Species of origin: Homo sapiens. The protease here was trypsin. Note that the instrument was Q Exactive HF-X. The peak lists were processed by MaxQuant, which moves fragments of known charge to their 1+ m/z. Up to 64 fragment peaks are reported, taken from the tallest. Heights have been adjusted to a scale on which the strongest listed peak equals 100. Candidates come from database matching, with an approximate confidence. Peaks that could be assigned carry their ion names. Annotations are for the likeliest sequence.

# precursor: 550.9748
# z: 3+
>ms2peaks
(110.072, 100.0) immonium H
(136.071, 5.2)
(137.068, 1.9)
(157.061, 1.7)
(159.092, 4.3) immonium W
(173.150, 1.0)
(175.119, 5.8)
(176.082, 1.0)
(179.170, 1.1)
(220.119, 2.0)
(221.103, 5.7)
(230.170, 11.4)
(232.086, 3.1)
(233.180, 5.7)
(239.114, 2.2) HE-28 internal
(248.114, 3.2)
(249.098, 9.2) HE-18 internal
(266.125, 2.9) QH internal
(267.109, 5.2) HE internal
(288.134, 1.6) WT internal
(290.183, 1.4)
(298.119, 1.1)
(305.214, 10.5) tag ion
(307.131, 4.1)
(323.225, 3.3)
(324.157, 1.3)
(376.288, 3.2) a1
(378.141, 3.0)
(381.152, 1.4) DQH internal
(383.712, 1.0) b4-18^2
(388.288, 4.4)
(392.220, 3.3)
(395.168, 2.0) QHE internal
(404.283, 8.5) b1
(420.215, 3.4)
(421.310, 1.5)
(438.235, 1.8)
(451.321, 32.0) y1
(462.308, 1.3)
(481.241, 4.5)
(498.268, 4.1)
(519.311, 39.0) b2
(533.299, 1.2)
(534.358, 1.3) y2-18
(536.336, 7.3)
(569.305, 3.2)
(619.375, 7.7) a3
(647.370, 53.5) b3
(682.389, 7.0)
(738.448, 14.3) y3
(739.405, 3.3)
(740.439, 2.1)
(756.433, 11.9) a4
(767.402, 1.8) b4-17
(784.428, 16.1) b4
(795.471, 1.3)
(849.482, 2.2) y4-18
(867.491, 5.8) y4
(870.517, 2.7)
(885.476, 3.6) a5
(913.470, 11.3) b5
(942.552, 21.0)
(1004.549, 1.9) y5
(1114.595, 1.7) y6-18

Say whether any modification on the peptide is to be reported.
Yes; a TMTpro tag on the N-terminus and a TMTpro tag on K8.

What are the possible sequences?
  (tmtpro)-VDQHEWTK(tmtpro) (confidence 0.99)

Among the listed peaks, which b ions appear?
b1, b2, b3, b4 and b5.

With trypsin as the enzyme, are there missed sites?
Zero missed sites.

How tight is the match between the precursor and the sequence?
The deviation from the calculated m/z of 550.9747 is +0.2 ppm.